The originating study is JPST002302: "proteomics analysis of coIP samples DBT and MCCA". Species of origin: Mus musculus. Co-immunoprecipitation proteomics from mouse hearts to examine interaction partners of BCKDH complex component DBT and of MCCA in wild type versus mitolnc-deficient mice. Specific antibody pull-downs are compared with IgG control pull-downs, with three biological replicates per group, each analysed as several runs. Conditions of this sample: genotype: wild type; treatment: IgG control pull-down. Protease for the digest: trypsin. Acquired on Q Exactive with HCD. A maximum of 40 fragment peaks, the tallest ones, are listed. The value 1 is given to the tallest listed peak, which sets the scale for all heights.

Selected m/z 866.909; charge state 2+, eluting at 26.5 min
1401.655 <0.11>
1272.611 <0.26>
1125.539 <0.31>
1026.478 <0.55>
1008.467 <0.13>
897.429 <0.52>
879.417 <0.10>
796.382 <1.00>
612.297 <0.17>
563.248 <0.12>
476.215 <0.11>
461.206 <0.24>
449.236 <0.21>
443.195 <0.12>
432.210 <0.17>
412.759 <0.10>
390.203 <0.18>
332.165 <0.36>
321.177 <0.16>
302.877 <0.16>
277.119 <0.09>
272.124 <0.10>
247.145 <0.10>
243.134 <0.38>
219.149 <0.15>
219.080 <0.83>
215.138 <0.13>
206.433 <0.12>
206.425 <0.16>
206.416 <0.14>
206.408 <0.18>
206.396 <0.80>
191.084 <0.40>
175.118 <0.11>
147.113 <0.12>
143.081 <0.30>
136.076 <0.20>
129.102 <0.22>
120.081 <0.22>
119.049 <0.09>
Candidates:
- SMLEFVETPSYQSSK | 0.99
Modified residues: none
Formula: C76H117N17O27S
Calculated mass: 1731.8026 Da
Share of listed intensity explained: 77%
From protein: Nebulette (Nebl, Q0II04)
Position in protein: 315-329
Observed mass: 1731.803 Da
Residues the ladder does not order: S1-M2, P9-S10
Ions assigned: 120.081 (immonium F) | 129.102 (y1-H2O) | 136.076 (immonium Y) | 147.113 (y1) | 191.084 (a2) | 215.138 (LE-CO internal) | 219.080 (b2) | 219.149 (FV-CO internal) | 243.134 (LE internal) | 247.145 (FV internal) | 277.119 (EF internal) | 321.177 (y3) | 332.165 (b3) | 390.203 (LEF internal) | 432.210 (y4-NH3) | 443.195 (b4-H2O) | 449.236 (y4) | 461.206 (b4) | 476.215 (PSYQ internal) | 563.248 (PSYQS internal) | 612.297 (y5) | 796.382 (y7) | 879.417 (y8-H2O) | 897.429 (y8) | 1008.467 (y9-H2O) | 1026.478 (y9) | 1125.539 (y10) | 1272.611 (y11) | 1401.655 (y12)